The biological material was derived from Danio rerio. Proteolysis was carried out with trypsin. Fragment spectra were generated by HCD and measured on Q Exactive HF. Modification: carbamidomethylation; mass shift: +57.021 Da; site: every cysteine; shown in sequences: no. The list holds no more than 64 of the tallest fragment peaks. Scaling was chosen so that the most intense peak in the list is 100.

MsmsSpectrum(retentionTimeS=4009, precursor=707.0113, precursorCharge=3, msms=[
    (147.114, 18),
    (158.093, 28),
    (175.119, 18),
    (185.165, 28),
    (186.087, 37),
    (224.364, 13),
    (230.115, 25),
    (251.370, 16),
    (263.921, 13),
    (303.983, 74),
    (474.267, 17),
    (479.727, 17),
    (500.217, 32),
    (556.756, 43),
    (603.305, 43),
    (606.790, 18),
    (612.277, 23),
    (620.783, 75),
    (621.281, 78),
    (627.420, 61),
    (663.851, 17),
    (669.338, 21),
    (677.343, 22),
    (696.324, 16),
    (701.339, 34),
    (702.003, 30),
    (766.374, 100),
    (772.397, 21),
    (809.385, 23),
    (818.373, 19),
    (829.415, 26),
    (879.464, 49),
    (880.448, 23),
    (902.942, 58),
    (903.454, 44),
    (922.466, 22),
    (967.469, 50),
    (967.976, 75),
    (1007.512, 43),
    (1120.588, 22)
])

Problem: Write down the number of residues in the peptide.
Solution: Number of residues: 17.

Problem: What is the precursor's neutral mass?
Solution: The m/z less the proton mass (1.00728), all multiplied by 3, is 2118.012 Da.

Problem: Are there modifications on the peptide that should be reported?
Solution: No, none.

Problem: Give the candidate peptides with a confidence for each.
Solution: NAEFDRHELQIYEEVAR (99%)

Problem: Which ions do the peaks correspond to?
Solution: 158.093 [a2] | 175.119 [y1] | 186.087 [b2] | 474.267 [y4] | 500.217 [b8^2] | 556.756 [b9^2] | 603.305 [y5] | 612.277 [b10-NH3^2] | 620.783 [b10^2] | 621.281 [b10^2+i] | 677.343 [b11^2] | 701.339 [precursor-NH3^3] | 766.374 [y6] | 829.415 [y13^2] | 879.464 [y7] | 902.942 [y14^2] | 967.469 [y15^2] | 967.976 [y15^2+i] | 1007.512 [y8] | 1120.588 [y9]

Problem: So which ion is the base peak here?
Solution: The signal at m/z 766.374 is annotated y6: the last 6 residues (YEEVAR), charge 1+.

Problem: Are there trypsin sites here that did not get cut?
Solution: Cleavage did not occur after R6; the total is 1.